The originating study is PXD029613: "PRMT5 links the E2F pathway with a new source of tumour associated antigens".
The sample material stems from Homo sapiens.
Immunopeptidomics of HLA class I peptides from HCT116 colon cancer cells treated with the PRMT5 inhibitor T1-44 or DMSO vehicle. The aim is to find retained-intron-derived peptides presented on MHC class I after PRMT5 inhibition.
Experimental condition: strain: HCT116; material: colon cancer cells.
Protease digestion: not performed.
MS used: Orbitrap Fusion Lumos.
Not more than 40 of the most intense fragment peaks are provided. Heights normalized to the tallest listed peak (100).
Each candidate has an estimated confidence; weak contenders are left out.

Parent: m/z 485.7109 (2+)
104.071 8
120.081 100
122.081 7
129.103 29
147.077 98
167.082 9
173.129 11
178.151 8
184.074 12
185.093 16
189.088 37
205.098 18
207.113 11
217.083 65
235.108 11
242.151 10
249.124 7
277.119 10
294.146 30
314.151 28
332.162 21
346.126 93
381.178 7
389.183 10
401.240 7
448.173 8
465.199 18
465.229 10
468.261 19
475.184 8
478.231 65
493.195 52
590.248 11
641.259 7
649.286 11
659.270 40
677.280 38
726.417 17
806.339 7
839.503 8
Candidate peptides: {"SEEFPSFGA": "99%"}
PTMs: none
Elemental formula: C44H59N9O16
Calculated mass: 969.4080 Da
Cleavages seen: 6 of 8
Protein's organism: Homo sapiens
Residues the ladder does not order: S1-E2, G8-A9
Fragment annotation:
147.08 y2 +GA
294.15 y3 +F
381.18 y4 +S
478.23 y5 +P
217.08 b2 +SE
346.13 b3 +E
493.20 b4 +F
590.25 b5 +P
677.28 b6 +S
475.18 b4-H2O
659.27 b6-H2O
806.34 b7-H2O
189.09 a2
465.20 a4
649.29 a6
167.08 internal PS-H2O
185.09 internal PS
205.10 internal FG
207.11 internal SF-CO
235.11 internal SF
249.12 internal EF-CO
277.12 internal EF
314.15 internal FPS-H2O
332.16 internal FPS
389.18 internal PSFG
120.08 immonium F